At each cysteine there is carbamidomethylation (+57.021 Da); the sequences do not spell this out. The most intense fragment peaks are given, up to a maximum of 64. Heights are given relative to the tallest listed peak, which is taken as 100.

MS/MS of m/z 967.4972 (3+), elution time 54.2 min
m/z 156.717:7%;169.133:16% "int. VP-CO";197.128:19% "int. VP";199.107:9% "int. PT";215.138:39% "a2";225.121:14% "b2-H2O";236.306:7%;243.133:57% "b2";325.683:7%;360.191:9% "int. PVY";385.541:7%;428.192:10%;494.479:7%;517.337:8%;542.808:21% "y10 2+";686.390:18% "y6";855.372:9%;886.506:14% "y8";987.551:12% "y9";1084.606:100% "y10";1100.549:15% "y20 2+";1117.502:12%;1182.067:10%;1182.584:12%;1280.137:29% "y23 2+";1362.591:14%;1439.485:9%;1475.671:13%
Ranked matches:
#1 ELVPVYPTCHYVMGGIPTTVNGQVLR [0.90]
Theoretical neutral mass: 2899.4725 Da
Matched intensity: 74%
Taxon: Mycolicibacterium smegmatis
Residues the ladder does not order: E1-L2, P4-Y6, P7-I16, T19-V20, N21-R26

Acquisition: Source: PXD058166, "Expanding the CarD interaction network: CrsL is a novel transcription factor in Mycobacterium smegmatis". The sample is from Mycolicibacterium smegmatis. Conditions of this sample: material: cells; genotype: wild type (untagged); time: stationary phase (24 h); medium: Middlebrook 7H9 with 0.2% glycerol and 0.05% Tween 80; extract: anti-FLAG immunoprecipitation eluate. Peptides were produced with trypsin as the protease. Instrument = Orbitrap Fusion Lumos; fragmentation = HCD.